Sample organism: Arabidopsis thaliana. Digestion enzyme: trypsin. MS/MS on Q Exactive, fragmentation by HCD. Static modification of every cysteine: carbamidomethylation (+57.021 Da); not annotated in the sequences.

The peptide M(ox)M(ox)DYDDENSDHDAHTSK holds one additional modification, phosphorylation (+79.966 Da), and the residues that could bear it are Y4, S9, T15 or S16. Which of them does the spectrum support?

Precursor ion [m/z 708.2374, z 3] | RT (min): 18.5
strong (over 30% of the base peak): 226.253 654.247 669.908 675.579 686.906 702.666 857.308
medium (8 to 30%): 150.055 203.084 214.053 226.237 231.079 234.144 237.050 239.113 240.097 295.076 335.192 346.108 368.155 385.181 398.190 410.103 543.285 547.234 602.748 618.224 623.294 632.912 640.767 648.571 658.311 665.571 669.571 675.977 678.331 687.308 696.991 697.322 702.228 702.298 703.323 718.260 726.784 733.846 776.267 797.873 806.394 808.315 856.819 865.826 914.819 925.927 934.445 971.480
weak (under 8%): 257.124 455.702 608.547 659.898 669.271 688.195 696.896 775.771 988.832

Looking at b5 at 688.195, y12++ at 718.260 and y13++ at 775.771, the match is with S9, not with Y4. The fragment evidence, y3 at 335.192, y7++ at 398.190 and y5 at 543.285, agrees with S9 but not with T15. Take y3 at 335.192, y7++ at 398.190 and y5 at 543.285: this evidence fits S9 and not S16. The modification lies on S9, hence M(ox)M(ox)DYDDENS(ph)DHDAHTSK.

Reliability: 0.99
What each peak is: 231.08 (b2-CH4SO) | 234.14 (y2) | 295.08 (b2) | 335.19 (y3) | 346.11 (b3-CH4SO) | 398.19 (y7++) | 410.10 (b3) | 455.70 (y8++) | 543.29 (y5) | 547.23 (y10-H3PO4++) | 658.31 (y6) | 669.27 (y12-H3PO4++) | 675.58 (precursor-H3PO4+++) | 686.91 (precursor-CH4SO+++) | 688.20 (b5) | 702.23 (precursor-H2O+++) | 718.26 (y12++) | 726.78 (y13-H3PO4++) | 775.77 (y13++) | 776.27 (y13++ isotope) | 808.32 (y14-H3PO4++) | 857.31 (y14++) | 865.83 (y15-H3PO4++) | 914.82 (y15++)